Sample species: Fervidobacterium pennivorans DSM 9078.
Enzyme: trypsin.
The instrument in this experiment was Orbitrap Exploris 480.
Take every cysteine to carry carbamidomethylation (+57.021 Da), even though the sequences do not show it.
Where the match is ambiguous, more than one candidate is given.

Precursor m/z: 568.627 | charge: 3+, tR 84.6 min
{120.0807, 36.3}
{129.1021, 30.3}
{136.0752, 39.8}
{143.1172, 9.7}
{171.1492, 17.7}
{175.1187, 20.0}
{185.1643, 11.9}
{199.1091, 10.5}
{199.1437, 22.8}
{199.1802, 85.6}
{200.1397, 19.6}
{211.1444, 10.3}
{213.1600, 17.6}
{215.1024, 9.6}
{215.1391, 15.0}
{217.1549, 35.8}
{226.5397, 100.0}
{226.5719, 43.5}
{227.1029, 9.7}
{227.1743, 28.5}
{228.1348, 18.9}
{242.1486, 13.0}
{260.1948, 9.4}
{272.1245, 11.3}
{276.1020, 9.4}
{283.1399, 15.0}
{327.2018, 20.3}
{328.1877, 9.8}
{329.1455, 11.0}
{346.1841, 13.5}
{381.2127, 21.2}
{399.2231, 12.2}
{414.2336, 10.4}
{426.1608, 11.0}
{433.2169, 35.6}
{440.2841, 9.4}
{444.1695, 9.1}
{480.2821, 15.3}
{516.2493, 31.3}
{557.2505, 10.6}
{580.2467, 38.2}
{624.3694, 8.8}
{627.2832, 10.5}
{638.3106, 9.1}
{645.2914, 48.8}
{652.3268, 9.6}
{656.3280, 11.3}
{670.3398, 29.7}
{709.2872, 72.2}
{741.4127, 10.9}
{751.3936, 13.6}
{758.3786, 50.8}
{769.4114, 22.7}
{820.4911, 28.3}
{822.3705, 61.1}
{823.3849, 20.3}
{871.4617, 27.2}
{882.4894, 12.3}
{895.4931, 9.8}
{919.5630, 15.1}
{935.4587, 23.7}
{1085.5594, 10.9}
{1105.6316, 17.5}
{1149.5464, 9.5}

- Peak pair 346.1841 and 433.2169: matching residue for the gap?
  The spacing of 87.0328 matches serine (S), whose residue mass is 87.0320.

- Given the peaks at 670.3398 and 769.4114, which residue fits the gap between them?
  They sit 99.0716 apart, and that matches valine (V) (residue mass 99.0684).

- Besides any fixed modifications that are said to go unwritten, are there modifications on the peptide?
  Yes, it is modified: oxidation on M12.

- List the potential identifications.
  LLGDGVDVLLEM[+15.9949]SGNR, secure

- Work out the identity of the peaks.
  y1+ at 175.1187; a2+ at 199.1802; b2+ at 227.1743; DGV internal at 272.1245; DVL internal at 328.1877; GDGV internal at 329.1455; y3+ at 346.1841; b4-H2O+ at 381.2127; b4+ at 399.2231; y4+ at 433.2169; y5-CH4SO+ at 516.2493; y5+ at 580.2467; y6-CH4SO+ at 645.2914; b7-H2O+ at 652.3268; b7+ at 670.3398; y6+ at 709.2872; a8+ at 741.4127; b8-H2O+ at 751.3936; y7-CH4SO+ at 758.3786; b8+ at 769.4114; y7+ at 822.3705; y8-CH4SO+ at 871.4617; b9+ at 882.4894; y8+ at 935.4587; y10-CH4SO+ at 1085.5594; y10+ at 1149.5464

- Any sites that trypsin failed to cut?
  Count: 0.